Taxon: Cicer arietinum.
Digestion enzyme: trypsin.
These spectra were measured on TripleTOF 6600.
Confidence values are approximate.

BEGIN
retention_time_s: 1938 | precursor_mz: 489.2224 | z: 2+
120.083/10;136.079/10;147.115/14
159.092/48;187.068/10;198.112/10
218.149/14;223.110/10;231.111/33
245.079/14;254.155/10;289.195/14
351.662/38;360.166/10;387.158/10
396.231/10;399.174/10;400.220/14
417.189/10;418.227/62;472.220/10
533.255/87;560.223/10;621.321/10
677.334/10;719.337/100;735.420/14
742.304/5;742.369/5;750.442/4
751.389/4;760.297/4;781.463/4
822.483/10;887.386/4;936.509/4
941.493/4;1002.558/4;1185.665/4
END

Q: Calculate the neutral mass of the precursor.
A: First m/z − 1.00728, then × 2: 976.430 Da.

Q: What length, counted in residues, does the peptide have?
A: Peptide length = 8 residues.

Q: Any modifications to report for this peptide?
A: Yes, the peptide bears cyclisation to pyroglutamate on the N-terminus.

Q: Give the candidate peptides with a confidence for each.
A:
  (pyro)-QFWDEAAK [high, 95%]

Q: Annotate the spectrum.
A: 719.337: y6 | 533.255: y5 | 418.227: y4 | 159.092: immonium W | 351.662: y6-NH3 2+ | 231.111: a2 | 147.115: y1 | 218.149: y2 | 400.220: y4-H2O | 120.083: immonium F | 360.166: y6 2+ | 417.189: a3 | 560.223: b4 | 760.297: b6

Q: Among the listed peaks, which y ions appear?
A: y1, y2, y4, y5 and y6.

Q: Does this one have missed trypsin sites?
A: No missed sites.

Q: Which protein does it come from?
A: Eukaryotic translation initiation factor 3 subunit K (LOC101495592, A0A1S2YPT6), residues 124 to 131.

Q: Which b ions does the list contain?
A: b4 and b6.